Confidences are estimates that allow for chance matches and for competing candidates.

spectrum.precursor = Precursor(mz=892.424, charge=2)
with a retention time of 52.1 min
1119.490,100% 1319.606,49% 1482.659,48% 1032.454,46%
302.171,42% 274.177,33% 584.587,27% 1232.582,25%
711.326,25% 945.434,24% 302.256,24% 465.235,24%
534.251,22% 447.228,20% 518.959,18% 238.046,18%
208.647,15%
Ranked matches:
1) K(+72.02)TYSLSSSFSSSSSTR, 0.40
2) other, 0.60
Neutral mass: 1782.833 Da
Annotation: 1119.490: y11 | 1319.606: y13 | 1482.659: y14 | 1032.454: y10 | 302.171: b2 | 274.177: a2 | 1232.582: y12 | 711.326: y7 | 945.434: y9 | 465.235: b3 | 534.251: b4-H2O | 447.228: b3-H2O

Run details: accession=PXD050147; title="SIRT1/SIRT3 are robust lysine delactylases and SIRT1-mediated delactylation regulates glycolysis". The material is from Homo sapiens. Sample conditions: strain: HepG2; material: cells; health: hepatoblastoma; genotype: SIRT1 knockout; extract: lysine lactylation peptide enrichment (pan anti-Kla). The sample was digested using trypsin. Instrument: Q Exactive HF (fragmentation by HCD).